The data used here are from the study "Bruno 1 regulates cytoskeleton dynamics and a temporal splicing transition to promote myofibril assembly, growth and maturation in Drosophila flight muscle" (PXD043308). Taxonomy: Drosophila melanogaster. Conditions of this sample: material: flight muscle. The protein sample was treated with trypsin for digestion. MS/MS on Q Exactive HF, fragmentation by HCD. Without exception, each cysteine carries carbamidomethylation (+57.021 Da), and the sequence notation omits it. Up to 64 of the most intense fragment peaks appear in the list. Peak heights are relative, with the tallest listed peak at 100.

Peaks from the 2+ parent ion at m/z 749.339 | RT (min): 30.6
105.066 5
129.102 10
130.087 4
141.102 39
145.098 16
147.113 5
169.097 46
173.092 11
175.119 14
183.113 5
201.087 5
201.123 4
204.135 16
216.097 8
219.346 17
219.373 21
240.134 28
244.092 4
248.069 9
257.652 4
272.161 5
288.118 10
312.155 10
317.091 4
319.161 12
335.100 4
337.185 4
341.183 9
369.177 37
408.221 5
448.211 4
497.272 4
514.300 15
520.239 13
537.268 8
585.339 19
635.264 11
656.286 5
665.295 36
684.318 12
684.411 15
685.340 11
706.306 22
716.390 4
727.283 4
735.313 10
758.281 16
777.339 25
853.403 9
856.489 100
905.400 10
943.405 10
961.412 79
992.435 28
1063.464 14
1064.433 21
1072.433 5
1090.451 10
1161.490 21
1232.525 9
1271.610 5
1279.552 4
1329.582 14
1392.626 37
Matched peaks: y9 (961.412); b2 (169.097); a2 (141.102); internal-PAAE (369.177); y13++ (665.295); internal-APA (240.134); y11 (1161.490); y2 (204.135); y13 (1329.582); y3 (319.161); internal-SEA (288.118); y7 (735.313); y9-H2O (943.405); y10 (1090.451); y1-H2O (129.102); y12 (1232.525); b6 (537.268); y13-H2O++ (656.286); y1 (147.113); b5 (408.221); y10-H2O (1072.433); b4 (337.185); y1-NH3 (130.087); y4 (448.211)
ID: PAPAAEPESEAEDGK (99%)
Mods: none
Elemental formula: C62H96N16O27
Monoisotopic mass: 1496.6631 Da
Intensity explained: 43%
Protein: Stretchin-Mlck, isoform R (Strn-Mlck, A1ZA73)
Location: 1193-1207
Residues the ladder does not order: P1-A2, P7-E8, S9-A11